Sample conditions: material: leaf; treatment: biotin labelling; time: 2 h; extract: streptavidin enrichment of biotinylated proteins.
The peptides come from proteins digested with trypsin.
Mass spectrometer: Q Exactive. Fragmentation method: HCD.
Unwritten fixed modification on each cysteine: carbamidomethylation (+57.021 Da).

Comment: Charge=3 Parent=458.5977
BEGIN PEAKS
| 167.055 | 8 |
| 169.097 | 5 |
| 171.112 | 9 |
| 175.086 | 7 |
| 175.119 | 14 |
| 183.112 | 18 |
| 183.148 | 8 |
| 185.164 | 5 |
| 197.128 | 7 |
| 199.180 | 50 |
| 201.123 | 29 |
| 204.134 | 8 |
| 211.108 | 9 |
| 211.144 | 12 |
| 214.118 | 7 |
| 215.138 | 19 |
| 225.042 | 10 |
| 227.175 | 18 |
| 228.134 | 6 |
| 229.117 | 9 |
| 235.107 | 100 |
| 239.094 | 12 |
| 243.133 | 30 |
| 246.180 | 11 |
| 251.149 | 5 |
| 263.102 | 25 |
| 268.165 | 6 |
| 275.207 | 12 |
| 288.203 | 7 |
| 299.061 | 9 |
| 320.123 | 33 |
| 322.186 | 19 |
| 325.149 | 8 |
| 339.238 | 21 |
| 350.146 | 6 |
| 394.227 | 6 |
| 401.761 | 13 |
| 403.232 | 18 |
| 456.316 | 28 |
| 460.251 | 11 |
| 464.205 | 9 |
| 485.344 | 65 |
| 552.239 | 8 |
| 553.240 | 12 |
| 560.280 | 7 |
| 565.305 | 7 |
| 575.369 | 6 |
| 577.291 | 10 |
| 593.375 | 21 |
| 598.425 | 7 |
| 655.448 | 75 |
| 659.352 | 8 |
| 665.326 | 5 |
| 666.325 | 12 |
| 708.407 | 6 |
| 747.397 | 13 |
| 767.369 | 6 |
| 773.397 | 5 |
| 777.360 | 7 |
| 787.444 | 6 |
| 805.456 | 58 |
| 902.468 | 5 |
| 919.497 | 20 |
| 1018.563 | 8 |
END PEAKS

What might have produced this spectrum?
ILEVNPDHPIVK
How sure: confident, 99%

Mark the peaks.
199.180 = a2, 227.175 = b2, 246.180 = y2, 350.146 = PDH internal, 394.227 = y7-H2O^2, 403.232 = y7^2, 456.316 = y4, 460.251 = y8^2, 560.280 = PDHPI internal, 565.305 = y10-H2O^2, 593.375 = y5, 659.352 = PDHPIV internal, 708.407 = y6, 787.444 = y7-H2O, 805.456 = y7, 902.468 = y8-NH3, 919.497 = y8, 1018.563 = y9

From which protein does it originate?
Heat shock protein 81-1-like (LOC104218452, A0A1U7VZ16, Nicotiana sylvestris), residues 686 to 697; number of other genes with the same peptide: 1.

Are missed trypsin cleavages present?
It has none.

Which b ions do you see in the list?
b2.